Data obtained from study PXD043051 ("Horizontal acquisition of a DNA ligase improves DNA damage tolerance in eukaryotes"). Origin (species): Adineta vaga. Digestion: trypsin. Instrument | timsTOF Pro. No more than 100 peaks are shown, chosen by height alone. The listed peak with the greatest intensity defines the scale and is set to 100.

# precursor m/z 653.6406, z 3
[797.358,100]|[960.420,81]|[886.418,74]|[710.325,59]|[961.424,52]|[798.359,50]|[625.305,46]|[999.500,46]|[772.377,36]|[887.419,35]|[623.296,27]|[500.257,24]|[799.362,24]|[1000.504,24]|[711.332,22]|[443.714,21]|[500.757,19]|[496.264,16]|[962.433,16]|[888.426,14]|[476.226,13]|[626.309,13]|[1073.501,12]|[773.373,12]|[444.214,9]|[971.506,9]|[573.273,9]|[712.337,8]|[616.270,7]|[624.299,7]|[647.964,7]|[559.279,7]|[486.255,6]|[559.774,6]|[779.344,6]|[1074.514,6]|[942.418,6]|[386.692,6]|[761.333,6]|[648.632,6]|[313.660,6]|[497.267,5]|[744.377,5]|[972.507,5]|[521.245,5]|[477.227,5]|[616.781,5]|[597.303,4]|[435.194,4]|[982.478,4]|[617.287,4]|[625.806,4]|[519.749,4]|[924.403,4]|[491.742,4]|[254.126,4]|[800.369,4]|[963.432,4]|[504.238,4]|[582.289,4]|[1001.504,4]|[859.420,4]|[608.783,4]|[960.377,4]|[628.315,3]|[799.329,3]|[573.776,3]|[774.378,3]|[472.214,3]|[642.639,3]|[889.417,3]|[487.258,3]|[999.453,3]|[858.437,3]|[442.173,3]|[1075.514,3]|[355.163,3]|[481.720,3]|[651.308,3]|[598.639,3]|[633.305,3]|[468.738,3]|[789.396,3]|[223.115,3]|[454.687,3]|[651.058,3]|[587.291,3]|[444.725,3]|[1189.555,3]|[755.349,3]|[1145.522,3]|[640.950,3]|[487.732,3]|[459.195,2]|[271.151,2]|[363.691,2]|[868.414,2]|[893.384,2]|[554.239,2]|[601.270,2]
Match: NRPQEFNIYSSFWDR - secure, 99%
Theoretical neutral mass: 1957.9071 Da
Precursor mass error: -3.6 ppm
Explained intensity: 85%
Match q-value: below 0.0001
Annotation: {"254.13": "b2-NH3", "271.15": "b2", "355.16": "int. PQE", "386.69": "b6²⁺", "435.19": "b7-NH3²⁺", "443.71": "b7²⁺", "444.21": "b7²⁺ M+1", "459.20": "y3-NH3", "476.23": "y3", "477.23": "y3 M+1", "491.74": "b8-NH3²⁺", "496.26": "b4", "497.27": "b4 M+1", "500.26": "b8²⁺", "500.76": "b8²⁺ M+1", "573.27": "b9-NH3²⁺", "573.78": "b9-NH3²⁺ M+1", "616.27": "int. PQEFN", "616.78": "b10-NH3²⁺", "617.29": "b10-NH3²⁺ M+1", "623.30": "y4", "624.30": "y4 M+1", "625.31": "b5", "626.31": "b5 M+1", "647.96": "p-NH3³⁺", "710.33": "y5", "711.33": "y5 M+1", "712.34": "y5 M+2", "744.38": "a6", "755.35": "b6-NH3", "772.38": "b6", "779.34": "y6-H2O", "797.36": "y6", "798.36": "y6 M+1", "799.36": "y6 M+2", "800.37": "y6 M+3", "868.41": "b7-H2O", "886.42": "b7", "887.42": "b7 M+1", "888.43": "b7 M+2", "942.42": "y7-H2O", "960.42": "y7", "961.42": "y7 M+1", "962.43": "y7 M+2", "963.43": "y7 M+3", "971.51": "a8", "972.51": "a8 M+1", "982.48": "b8-NH3", "999.50": "b8", "1000.50": "b8 M+1", "1001.50": "b8 M+2", "1073.50": "y8", "1145.52": "b9-NH3"}